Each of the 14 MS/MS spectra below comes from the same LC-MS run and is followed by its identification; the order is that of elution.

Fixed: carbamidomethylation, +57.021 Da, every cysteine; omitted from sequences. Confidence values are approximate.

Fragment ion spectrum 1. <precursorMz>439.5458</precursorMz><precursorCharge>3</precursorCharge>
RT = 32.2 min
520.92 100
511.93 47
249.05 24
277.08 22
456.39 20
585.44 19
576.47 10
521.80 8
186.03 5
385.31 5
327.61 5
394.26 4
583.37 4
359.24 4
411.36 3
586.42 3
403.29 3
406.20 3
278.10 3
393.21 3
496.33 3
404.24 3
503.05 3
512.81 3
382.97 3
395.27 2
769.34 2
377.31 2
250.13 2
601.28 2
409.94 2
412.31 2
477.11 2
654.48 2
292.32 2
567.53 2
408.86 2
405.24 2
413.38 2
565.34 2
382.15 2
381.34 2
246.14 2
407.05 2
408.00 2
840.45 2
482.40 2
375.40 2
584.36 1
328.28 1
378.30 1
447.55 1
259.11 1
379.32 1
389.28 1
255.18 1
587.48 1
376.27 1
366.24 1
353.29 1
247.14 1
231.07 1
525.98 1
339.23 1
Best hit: FEEAADASHIAR
Conf.: 99%
Lower-ranked matches: nothing close
Modified residues: none | Theoretical neutral mass: 1315.6157 Da
Marked peaks: 359.24 is y(3) +IAR, 496.33 is y(4) +H, 583.37 is y(5) +S, 292.32 is y(5)++, 654.48 is y(6) +A, 769.34 is y(7) +D, 385.31 is y(7)++, 456.39 is y(9)++ +AA, 520.92 is y(10)++ +E, 585.44 is y(11)++ +E, 277.08 is b(2) +FE, 406.20 is b(3) +E, 411.36 is b(8)++, 511.93 is y(10)-H2O++, 576.47 is y(11)-H2O++, 249.05 is a(2) or y(4)++, 584.36 is y(5) isotope

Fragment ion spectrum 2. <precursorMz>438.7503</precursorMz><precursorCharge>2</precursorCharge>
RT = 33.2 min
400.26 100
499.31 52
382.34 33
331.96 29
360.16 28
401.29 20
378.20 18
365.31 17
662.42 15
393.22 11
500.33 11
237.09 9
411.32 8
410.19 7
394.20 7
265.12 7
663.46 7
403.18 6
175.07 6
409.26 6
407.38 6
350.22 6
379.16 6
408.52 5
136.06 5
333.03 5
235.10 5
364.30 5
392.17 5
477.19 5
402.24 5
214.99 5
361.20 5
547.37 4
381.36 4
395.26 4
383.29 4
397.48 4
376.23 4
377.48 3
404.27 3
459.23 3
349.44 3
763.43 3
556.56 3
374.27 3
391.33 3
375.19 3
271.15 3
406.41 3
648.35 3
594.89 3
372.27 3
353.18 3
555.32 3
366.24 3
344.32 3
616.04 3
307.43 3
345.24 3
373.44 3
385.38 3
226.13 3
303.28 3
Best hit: [+42.0106]-ATYVPKR
Conf.: 99%
Lower-ranked matches: nothing close
Modified residues: acetylation on the N-terminus | Theoretical neutral mass: 875.4865 Da
Marked peaks: 175.07 is y(1) +R, 303.28 is y(2) +K, 400.26 is y(3) +P, 499.31 is y(4) +V, 662.42 is y(5) +Y, 331.96 is y(5)++, 763.43 is y(6) +T, 378.20 is b(3) +[+42.0106]-ATY, 477.19 is b(4) +V, 360.16 is b(3)-H2O, 459.23 is b(4)-H2O, 350.22 is a(3), 382.34 is y(6)++ or y(3)-H2O, 136.06 is Y immonium, 361.20 is b(3)-H2O isotope, 379.16 is b(3) isotope, 401.29 is y(3) isotope, 500.33 is y(4) isotope, 663.46 is y(5) isotope

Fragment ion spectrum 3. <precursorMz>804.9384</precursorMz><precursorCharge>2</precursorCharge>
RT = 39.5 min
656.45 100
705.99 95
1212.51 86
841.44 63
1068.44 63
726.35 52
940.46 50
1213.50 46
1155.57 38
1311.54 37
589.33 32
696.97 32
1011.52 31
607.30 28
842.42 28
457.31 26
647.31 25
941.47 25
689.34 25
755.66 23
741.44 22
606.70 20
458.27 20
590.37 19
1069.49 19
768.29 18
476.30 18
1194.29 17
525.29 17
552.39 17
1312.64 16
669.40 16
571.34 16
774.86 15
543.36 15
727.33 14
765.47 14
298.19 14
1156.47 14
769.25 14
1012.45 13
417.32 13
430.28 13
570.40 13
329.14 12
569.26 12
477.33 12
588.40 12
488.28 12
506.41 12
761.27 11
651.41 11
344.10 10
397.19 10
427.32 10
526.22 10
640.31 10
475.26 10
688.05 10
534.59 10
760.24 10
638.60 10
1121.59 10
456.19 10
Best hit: VVVVGSGAVDHTALER
Conf.: 99%
Lower-ranked matches: nothing close
Modified residues: none | Theoretical neutral mass: 1607.8631 Da
Marked peaks: 417.32 is y(3) +LER, 488.28 is y(4) +A, 589.33 is y(5) +T, 726.35 is y(6) +H, 841.44 is y(7) +D, 940.46 is y(8) +V, 1011.52 is y(9) +A, 506.41 is y(9)++, 1068.44 is y(10) +G, 1155.57 is y(11) +S, 1212.51 is y(12) +G, 1311.54 is y(13) +V, 656.45 is y(13)++, 705.99 is y(14)++ +V, 755.66 is y(15)++ +V, 298.19 is b(3) +VVV, 397.19 is b(4) +V, 669.40 is b(8), 768.29 is b(9) +V, 1121.59 is b(12) +DHT, 571.34 is y(5)-H2O, 696.97 is y(14)-H2O++, 651.41 is b(8)-H2O, 570.40 is a(7), 727.33 is y(6) isotope, 842.42 is y(7) isotope, 941.47 is y(8) isotope, 1012.45 is y(9) isotope, 1069.49 is y(10) isotope, 1156.47 is y(11) isotope, 1213.50 is y(12) isotope, 1312.64 is y(13) isotope

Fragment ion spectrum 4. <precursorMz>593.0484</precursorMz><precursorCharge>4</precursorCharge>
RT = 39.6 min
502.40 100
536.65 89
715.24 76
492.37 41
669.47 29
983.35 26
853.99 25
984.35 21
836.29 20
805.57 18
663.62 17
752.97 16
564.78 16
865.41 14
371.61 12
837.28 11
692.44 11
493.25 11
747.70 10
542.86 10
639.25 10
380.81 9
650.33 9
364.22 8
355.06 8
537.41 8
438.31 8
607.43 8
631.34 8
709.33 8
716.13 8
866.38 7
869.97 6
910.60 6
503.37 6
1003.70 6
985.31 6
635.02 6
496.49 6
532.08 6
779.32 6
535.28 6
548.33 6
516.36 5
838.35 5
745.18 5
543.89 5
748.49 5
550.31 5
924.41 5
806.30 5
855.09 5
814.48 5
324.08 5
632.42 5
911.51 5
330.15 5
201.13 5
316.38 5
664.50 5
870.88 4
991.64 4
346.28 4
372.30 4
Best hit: LLHWISDNRETEDEDQLKK
Conf.: 99%
Lower-ranked matches: nothing close
Modified residues: none | Theoretical neutral mass: 2368.1659 Da
Marked peaks: 516.36 is y(4), 631.34 is y(5) +D, 380.81 is y(6)++ +E, 438.31 is y(7)++ +D, 502.40 is y(12)+++, 853.99 is y(14)++ +SD, 910.60 is y(15)++ +I, 607.43 is y(15)+++, 1003.70 is y(16)++ +W, 669.47 is y(16)+++, 715.24 is y(17)+++ +H, 364.22 is b(3) +LLH, 550.31 is b(4) +W, 865.41 is b(7) +ISD, 747.70 is b(12)++, 805.57 is b(13)++ +D, 869.97 is b(14)++ +E, 991.64 is b(16)++ +DQ, 346.28 is b(3)-H2O, 752.97 is y(12)++ or y(18)+++, 866.38 is b(7) isotope

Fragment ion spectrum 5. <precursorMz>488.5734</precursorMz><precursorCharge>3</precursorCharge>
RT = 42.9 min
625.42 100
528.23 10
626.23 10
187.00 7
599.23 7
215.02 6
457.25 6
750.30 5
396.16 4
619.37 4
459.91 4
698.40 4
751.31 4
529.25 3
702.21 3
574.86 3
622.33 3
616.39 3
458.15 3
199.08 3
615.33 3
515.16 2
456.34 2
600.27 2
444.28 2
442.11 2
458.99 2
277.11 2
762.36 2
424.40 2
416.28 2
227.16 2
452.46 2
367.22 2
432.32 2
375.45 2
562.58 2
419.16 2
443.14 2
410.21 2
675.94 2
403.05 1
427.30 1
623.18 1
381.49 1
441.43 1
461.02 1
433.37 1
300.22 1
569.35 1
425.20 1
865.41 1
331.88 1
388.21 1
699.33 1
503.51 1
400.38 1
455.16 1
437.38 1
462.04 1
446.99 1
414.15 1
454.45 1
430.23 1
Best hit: DVTKEEYAAFYK
Conf.: 99%
Lower-ranked matches: nothing close
Modified residues: none | Theoretical neutral mass: 1462.6980 Da
Marked peaks: 457.25 is y(3) +FYK, 528.23 is y(4) +A, 599.23 is y(5) +A, 574.86 is y(9)++, 625.42 is y(10)++ +T, 215.02 is b(2) +DV, 444.28 is b(4) +TK, 702.21 is b(6) +EE, 187.00 is a(2), 529.25 is y(4) isotope, 600.27 is y(5) isotope

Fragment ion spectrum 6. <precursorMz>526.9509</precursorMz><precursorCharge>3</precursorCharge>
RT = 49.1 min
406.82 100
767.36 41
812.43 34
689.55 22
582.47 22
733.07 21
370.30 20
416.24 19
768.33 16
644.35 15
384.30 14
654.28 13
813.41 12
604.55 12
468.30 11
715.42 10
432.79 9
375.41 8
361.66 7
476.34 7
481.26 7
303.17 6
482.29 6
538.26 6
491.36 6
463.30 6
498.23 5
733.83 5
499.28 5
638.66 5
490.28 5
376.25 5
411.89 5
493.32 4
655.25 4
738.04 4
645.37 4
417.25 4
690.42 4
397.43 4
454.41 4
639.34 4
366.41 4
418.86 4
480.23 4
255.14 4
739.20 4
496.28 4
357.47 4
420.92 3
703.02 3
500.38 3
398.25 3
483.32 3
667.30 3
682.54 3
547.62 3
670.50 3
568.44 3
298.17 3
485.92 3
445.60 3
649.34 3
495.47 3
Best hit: TTHWQIPAEVLQR
Conf.: 99%
Lower-ranked matches: nothing close
Modified residues: none | Theoretical neutral mass: 1577.8314 Da
Marked peaks: 303.17 is y(2) +QR, 416.24 is y(3) +L, 644.35 is y(5) +EV, 715.42 is y(6) +A, 812.43 is y(7) +P, 406.82 is y(7)++, 463.30 is y(8)++ +I, 654.28 is b(5), 767.36 is b(6) +I, 384.30 is b(6)++, 432.79 is b(7)++ +P, 468.30 is b(8)++ +A, 582.47 is b(10)++ +EV, 375.41 is b(6)-H2O++, 417.25 is y(3) isotope, 645.37 is y(5) isotope, 655.25 is b(5) isotope, 768.33 is b(6) isotope, 813.41 is y(7) isotope

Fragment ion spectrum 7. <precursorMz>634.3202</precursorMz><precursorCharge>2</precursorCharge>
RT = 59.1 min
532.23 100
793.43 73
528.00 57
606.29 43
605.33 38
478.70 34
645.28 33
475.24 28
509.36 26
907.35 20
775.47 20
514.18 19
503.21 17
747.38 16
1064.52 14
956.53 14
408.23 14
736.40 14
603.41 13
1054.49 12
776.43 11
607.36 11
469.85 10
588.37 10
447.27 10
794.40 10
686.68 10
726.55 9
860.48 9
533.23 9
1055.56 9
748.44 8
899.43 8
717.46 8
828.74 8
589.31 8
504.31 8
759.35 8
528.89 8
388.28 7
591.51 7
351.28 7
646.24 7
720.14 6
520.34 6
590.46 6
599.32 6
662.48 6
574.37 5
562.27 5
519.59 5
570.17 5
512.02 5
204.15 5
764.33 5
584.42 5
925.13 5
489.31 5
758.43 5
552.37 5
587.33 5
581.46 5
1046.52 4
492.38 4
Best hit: [-17.0265]-QTVYGINTGFGK
Conf.: 99%
Lower-ranked matches: nothing close
Modified residues: cyclisation to pyroglutamate on the N-terminus | Theoretical neutral mass: 1266.6245 Da
Marked peaks: 204.15 is y(2) +GK, 351.28 is y(3) +F, 408.23 is y(4) +G, 509.36 is y(5) +T, 736.40 is y(7) +IN, 793.43 is y(8) +G, 956.53 is y(9) +Y, 478.70 is y(9)++, 1055.56 is y(10) +V, 475.24 is b(4), 532.23 is b(5) +G, 645.28 is b(6) +I, 759.35 is b(7) +N, 860.48 is b(8) +T, 1064.52 is b(10) +GF, 606.29 is y(6)-NH3, 775.47 is y(8)-H2O, 514.18 is b(5)-H2O, 899.43 is b(9)-H2O, 1046.52 is b(10)-H2O, 447.27 is a(4), 533.23 is b(5) isotope, 607.36 is y(6)-NH3 isotope, 646.24 is b(6) isotope, 794.40 is y(8) isotope

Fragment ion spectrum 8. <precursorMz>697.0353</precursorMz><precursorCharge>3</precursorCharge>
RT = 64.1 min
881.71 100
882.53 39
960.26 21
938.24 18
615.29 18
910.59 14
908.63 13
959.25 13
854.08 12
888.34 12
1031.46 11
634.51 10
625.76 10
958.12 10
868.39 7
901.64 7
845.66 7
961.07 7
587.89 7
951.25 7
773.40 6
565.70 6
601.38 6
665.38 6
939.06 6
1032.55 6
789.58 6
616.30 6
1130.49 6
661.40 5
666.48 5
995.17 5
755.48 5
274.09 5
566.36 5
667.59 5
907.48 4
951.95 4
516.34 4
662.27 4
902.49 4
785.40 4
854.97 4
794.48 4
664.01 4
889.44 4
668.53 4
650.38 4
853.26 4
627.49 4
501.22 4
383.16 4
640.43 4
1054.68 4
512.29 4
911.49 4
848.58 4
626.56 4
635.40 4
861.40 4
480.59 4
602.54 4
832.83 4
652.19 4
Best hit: AVVLEDGALYVADSANNLVR
Conf.: 99%
Lower-ranked matches: nothing close
Modified residues: none | Theoretical neutral mass: 2088.0851 Da
Marked peaks: 274.09 is y(2) +VR, 501.22 is y(4) +NL, 615.29 is y(5) +N, 773.40 is y(7) +SA, 888.34 is y(8) +D, 854.08 is y(16)++, 910.59 is y(17)++ +L, 960.26 is y(18)++ +V, 383.16 is b(4), 512.29 is b(5) +E, 868.39 is b(9), 1031.46 is b(10) +Y, 1130.49 is b(11) +V, 565.70 is b(11)++, 908.63 is b(18)++, 958.12 is b(19)++ +V, 616.30 is y(5) isotope, 889.44 is y(8) isotope, 1032.55 is b(10) isotope

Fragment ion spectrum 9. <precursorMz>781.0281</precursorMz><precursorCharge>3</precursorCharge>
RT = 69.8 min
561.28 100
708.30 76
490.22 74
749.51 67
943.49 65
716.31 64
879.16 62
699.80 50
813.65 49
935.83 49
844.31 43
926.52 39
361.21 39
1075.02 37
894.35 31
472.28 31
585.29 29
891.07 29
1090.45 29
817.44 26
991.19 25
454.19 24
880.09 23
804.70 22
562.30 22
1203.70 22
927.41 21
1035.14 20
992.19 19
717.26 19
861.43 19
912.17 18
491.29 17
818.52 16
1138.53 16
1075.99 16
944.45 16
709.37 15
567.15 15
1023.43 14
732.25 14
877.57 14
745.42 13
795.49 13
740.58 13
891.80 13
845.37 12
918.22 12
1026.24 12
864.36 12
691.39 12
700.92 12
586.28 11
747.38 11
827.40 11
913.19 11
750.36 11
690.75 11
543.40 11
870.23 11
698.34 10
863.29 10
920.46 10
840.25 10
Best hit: EGADVLMQVM[+15.9949]LDEEGFAESVR
Conf.: 99%
Lower-ranked matches: nothing close
Modified residues: oxidation on M10 | Theoretical neutral mass: 2340.0614 Da
Marked peaks: 361.21 is y(3) +SVR, 490.22 is y(4) +E, 561.28 is y(5) +A, 708.30 is y(6) +F, 894.35 is y(8) +EG, 1023.43 is y(9) +E, 1138.53 is y(10) +D, 699.80 is y(12)++ +M[+15.9949]L, 749.51 is y(13)++ +V, 813.65 is y(14)++ +Q, 879.16 is y(15)++ +M, 935.83 is y(16)++ +L, 472.28 is b(5), 585.29 is b(6) +L, 716.31 is b(7) +M, 844.31 is b(8) +Q, 943.49 is b(9) +V, 1090.45 is b(10) +M[+15.9949], 1203.70 is b(11) +L, 817.44 is b(15)++, 891.07 is b(16)++ +F, 926.52 is b(17)++ +A, 991.19 is b(18)++ +E, 747.38 is y(7)-H2O, 454.19 is b(5)-H2O, 698.34 is b(7)-H2O, 1075.02 is b(20)-H2O++, 491.29 is y(4) isotope, 562.30 is y(5) isotope, 586.28 is b(6) isotope, 709.37 is y(6) isotope, 717.26 is b(7) isotope, 845.37 is b(8) isotope, 944.45 is b(9) isotope

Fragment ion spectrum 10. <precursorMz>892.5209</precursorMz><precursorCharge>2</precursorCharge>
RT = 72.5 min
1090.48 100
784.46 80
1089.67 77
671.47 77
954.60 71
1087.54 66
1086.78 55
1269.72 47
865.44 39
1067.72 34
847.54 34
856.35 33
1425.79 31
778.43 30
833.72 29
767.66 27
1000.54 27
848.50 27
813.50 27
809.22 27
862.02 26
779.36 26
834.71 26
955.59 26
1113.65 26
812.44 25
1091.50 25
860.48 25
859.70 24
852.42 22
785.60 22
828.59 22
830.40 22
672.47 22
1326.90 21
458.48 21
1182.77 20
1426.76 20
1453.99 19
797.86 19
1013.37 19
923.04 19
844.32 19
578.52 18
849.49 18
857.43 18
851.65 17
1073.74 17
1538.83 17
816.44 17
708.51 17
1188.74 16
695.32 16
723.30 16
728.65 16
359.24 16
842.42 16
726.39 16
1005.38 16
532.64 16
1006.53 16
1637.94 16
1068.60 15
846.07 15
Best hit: GCILASDIAVLNVVIVK
Conf.: 99%
Lower-ranked matches: nothing close
Modified residues: only the fixed ones | Theoretical neutral mass: 1783.0277 Da
Marked peaks: 359.24 is y(3) +IVK, 458.48 is y(4) +V, 671.47 is y(6) +NV, 784.46 is y(7) +L, 954.60 is y(9) +AV, 1067.72 is y(10) +I, 1182.77 is y(11) +D, 1269.72 is y(12) +S, 1453.99 is y(14) +LA, 830.40 is b(8), 1000.54 is b(10) +AV, 1113.65 is b(11) +L, 1425.79 is b(14) +NVV, 1538.83 is b(15) +I, 1637.94 is b(16) +V, 812.44 is b(8)-H2O, 672.47 is y(6) isotope, 785.60 is y(7) isotope, 955.59 is y(9) isotope, 1068.60 is y(10) isotope, 1426.76 is b(14) isotope

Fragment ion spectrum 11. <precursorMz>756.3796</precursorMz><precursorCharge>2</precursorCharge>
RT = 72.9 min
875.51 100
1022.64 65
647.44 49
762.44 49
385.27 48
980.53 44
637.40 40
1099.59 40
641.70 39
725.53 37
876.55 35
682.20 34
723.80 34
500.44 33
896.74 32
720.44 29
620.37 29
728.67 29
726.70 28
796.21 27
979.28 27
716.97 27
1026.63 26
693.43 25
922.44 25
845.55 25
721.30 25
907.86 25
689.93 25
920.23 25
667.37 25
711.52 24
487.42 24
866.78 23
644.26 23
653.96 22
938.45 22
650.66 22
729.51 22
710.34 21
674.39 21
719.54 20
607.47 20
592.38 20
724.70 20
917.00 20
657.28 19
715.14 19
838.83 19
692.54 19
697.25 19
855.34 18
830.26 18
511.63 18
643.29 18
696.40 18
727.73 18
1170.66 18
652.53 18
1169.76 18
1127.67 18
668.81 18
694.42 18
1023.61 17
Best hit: VNEFFIDFDPLR
Conf.: 99%
Lower-ranked matches: nothing close
Modified residues: none | Theoretical neutral mass: 1510.7456 Da
Marked peaks: 385.27 is y(3) +PLR, 500.44 is y(4) +D, 647.44 is y(5) +F, 762.44 is y(6) +D, 875.51 is y(7) +I, 1022.64 is y(8) +F, 1169.76 is y(9) +F, 637.40 is b(5), 1127.67 is b(9), 620.37 is b(5)-NH3, 876.55 is y(7) isotope, 1023.61 is y(8) isotope

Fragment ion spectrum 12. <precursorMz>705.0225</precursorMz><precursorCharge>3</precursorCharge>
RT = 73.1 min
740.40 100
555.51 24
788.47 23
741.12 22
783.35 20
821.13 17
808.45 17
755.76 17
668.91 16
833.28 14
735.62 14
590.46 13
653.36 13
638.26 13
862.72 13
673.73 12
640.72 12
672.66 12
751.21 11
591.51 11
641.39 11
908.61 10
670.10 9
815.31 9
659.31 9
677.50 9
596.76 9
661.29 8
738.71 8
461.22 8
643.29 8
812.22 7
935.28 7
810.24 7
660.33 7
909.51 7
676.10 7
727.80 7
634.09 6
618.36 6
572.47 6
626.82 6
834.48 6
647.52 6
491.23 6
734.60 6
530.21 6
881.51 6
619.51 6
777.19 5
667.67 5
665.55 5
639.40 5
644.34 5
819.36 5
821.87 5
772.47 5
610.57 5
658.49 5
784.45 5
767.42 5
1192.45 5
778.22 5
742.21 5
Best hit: IMSDEASVPYVIGLFTNEK
Conf.: 90%
Lower-ranked matches: nothing close
Modified residues: none | Theoretical neutral mass: 2112.0449 Da
Marked peaks: 491.23 is y(4), 638.26 is y(5) +F, 751.21 is y(6) +L, 808.45 is y(7) +G, 640.72 is y(11)++, 833.28 is b(8), 1192.45 is b(11) +PYV, 596.76 is b(11)++, 653.36 is b(12)++ +I, 738.71 is b(14)++ +GL, 862.72 is b(16)++ +FT, 815.31 is b(8)-H2O, 639.40 is y(5) isotope, 834.48 is b(8) isotope

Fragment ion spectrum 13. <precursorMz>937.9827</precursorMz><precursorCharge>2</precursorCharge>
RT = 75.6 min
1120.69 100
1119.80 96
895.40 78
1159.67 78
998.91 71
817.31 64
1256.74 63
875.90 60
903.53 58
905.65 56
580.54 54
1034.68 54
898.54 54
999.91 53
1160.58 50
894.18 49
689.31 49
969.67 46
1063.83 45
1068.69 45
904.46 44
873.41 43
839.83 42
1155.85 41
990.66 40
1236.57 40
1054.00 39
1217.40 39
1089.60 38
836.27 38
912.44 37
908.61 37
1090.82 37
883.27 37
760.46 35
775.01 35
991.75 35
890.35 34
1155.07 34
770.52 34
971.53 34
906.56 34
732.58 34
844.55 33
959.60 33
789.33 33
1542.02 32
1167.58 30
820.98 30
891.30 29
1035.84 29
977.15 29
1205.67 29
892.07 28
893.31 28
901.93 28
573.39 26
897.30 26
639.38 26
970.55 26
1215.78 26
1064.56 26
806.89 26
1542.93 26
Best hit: WM[+15.9949]TGTDVVAELLDLPAK
Conf.: 90%
Lower-ranked matches: nothing close
Modified residues: oxidation on M2 | Theoretical neutral mass: 1873.9496 Da
Marked peaks: 898.54 is y(8), 969.67 is y(9) +A, 1068.69 is y(10) +V, 1167.58 is y(11) +V, 1542.02 is y(15), 639.38 is y(6)-NH3, 789.33 is b(7)-H2O, 970.55 is y(9) isotope, 1542.93 is y(15) isotope

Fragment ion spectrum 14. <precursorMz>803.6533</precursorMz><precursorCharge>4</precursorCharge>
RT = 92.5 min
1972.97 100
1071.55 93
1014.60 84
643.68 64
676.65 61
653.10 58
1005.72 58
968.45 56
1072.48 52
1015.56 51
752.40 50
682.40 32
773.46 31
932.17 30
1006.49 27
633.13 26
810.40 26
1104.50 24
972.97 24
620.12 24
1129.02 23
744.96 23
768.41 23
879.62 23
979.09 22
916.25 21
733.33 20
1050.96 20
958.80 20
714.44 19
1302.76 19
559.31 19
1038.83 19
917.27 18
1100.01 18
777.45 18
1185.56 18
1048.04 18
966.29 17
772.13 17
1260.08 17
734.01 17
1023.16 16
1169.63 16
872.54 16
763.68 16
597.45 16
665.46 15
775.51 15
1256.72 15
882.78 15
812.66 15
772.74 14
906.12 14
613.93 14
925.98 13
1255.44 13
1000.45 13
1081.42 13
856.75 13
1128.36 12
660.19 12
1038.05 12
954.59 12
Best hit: VPIVSAQPHMGVGMGTHSAVALGGFQDFCLK
Conf.: 90%
Lower-ranked matches: nothing close
Modified residues: only the fixed ones | Theoretical neutral mass: 3210.5777 Da
Marked peaks: 682.40 is y(5), 810.40 is y(6) +Q, 1071.55 is y(9) +GGF, 1048.04 is y(20)++, 968.45 is y(28)+++, 559.31 is b(11)++, 979.09 is b(20)++, 653.10 is b(20)+++, 1100.01 is b(23)++ +ALG, 1128.36 is b(24)++ +G, 752.40 is b(24)+++, 775.51 is b(8)-NH3, 1005.72 is b(21)-H2O++, 882.78 is y(25)+++ or b(27)+++, 1014.60 is y(8) or b(21)++, 1256.72 is b(13)-NH3 or b(26)-H2O++, 1072.48 is y(9) isotope

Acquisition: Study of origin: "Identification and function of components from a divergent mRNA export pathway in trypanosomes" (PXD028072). Species of origin: Trypanosoma cruzi Dm28c. The sample: strain: Dm28c; treatment: pull-down bait TcSub2. Enzyme: trypsin. The mass spectrometer used for acquisition was LTQ Orbitrap XL ETD. Fragment tolerance: 0.5 m/z.